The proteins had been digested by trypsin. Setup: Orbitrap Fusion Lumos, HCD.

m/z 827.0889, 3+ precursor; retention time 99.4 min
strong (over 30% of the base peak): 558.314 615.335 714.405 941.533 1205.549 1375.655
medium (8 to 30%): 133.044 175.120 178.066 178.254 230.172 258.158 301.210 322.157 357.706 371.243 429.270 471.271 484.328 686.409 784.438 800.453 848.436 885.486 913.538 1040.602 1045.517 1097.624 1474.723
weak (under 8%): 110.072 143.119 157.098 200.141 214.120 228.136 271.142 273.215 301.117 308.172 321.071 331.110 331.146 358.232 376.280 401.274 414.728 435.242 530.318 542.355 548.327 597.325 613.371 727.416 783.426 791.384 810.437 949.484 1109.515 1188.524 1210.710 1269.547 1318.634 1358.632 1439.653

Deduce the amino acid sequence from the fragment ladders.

The precursor at m/z 827.0889, charge 3+, has a neutral mass of 2478.245 Da.

Start at 19.018 (water plus a proton) and follow the y series from the C-terminus:
y1 175.120: +156.102 = R
y2 322.157: +147.037 = M(+15.99)
y3 435.242: +113.085 = L/I
y4 548.327: +113.085 = L/I
y? 848.436: +300.109 = maybe H + Y, or N + W; order not shown
y? 949.484: +101.048 = T
y? 1109.515: +160.031 = C(+57.02)
y? 1269.547: +160.032 = C(+57.02)
y? 1439.653: +170.106 = maybe A + V, or G + L/I; order not shown
The whole peptide (MH+) lies 1039.60 above the last y ion, matching an unresolved gap

Take a proton (1.007) as the start and read the b series from the N-terminus:
b1 301.210: +300.203 = A with the terminal +229.16
b2 358.232: +57.022 = G
b3 429.270: +71.038 = A
b4 558.314: +129.044 = E
b5 615.335: +57.021 = G
b6 714.405: +99.070 = V
b8 941.533: +227.128 = maybe A + R, or L/I + N, or Q + V; order not shown
b9 1040.602: +99.069 = V
b10 1097.624: +57.022 = G
b11 1210.710: +113.086 = L/I

From these steps alone: (+229.16)-AGAEGV[gap 227.128]VGLC(+57.02)C(+57.02)T[gap 300.109]LLM(+15.99)R. L is written for L/I.

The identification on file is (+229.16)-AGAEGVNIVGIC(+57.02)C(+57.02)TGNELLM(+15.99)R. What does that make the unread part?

- NI: calculated 227.127, observed 227.128
- GNE: calculated 300.107, observed 300.109
Calculated mass 2478.223 Da; observed 2478.245 Da.

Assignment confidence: almost certain
Marked peaks:
| m/z | ion |
|---|---|
| 133.044 | C(cam) immonium |
| 157.098 | GV internal |
| 175.120 | y1 |
| 200.141 | NI-CO internal |
| 214.120 | VN internal |
| 228.136 | NI internal |
| 230.172 | whole tag |
| 258.158 | y2-CH4SO |
| 271.142 | GVN internal |
| 273.215 | a1 |
| 301.117 | GNE internal |
| 301.210 | b1 |
| 321.071 | C(+57.02)C(+57.02) internal |
| 322.157 | y2 |
| 331.146 | GIC(+57.02) internal |
| 358.232 | b2 |
| 371.243 | y3-CH4SO |
| 401.274 | a3 |
| 429.270 | b3 |
| 435.242 | y3 |
| 484.328 | y4-CH4SO |
| 530.318 | y4-H2O |
| 548.327 | y4 |
| 558.314 | b4 |
| 597.325 | b5-H2O |
| 613.371 | y5-CH4SO |
| 615.335 | b5 |
| 686.409 | a6 |
| 714.405 | b6 |
| 727.416 | y6-CH4SO |
| 784.438 | y7-CH4SO |
| 810.437 | b7-H2O |
| 848.436 | y7 |
| 885.486 | y8-CH4SO |
| 913.538 | a8 |
| 941.533 | b8 |
| 949.484 | y8 |
| 1040.602 | b9 |
| 1045.517 | y9-CH4SO |
| 1097.624 | b10 |
| 1109.515 | y9 |
| 1205.549 | y10-CH4SO |
| 1210.710 | b11 |
| 1269.547 | y10 |
| 1318.634 | y11-CH4SO |
| 1375.655 | y12-CH4SO |
| 1439.653 | y12 |
| 1474.723 | y13-CH4SO |